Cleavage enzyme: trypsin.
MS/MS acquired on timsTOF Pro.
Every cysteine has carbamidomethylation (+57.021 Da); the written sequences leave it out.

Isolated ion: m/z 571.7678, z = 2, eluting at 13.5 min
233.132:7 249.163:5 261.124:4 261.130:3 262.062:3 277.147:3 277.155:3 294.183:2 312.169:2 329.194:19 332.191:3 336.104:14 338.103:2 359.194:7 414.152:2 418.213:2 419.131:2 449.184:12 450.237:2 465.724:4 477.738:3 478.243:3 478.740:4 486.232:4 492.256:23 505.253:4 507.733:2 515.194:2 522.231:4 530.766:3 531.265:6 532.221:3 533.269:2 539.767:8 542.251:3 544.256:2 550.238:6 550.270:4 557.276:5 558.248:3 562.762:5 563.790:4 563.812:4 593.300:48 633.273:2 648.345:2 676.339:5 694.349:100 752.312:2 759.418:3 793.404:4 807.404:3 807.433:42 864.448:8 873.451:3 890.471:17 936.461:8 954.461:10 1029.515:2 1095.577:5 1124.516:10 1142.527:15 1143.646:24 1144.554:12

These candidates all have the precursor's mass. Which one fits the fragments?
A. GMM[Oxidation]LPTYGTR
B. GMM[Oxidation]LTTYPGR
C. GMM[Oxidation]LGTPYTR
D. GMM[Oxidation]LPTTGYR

Choose B, GMM[Oxidation]LTTYPGR. The matched b and y ions number 6 for A, 10 for B, 6 for C and 6 for D.

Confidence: near certain, 99%
What each peak is: y(3) (329.194), y(4) (492.256), y(5) (593.300), y(6) (694.349), y(7) (807.433), y(8) (954.461), y(8)++ (477.738), b(3) (336.104), b(4) (449.184), b(5) (550.238), y(3)-NH3 (312.169), y(6)-H2O (676.339), y(8)-CH4SO (890.471), y(8)-H2O (936.461), b(5)-H2O (532.221), b(6)-H2O (633.273), precursor-CH4SO++ (539.767), precursor-H2O++ (562.762), precursor (1142.527), int M[Oxidation]L-CO (233.132), int M[Oxidation]L (261.124), y(8)++ isotope (478.243)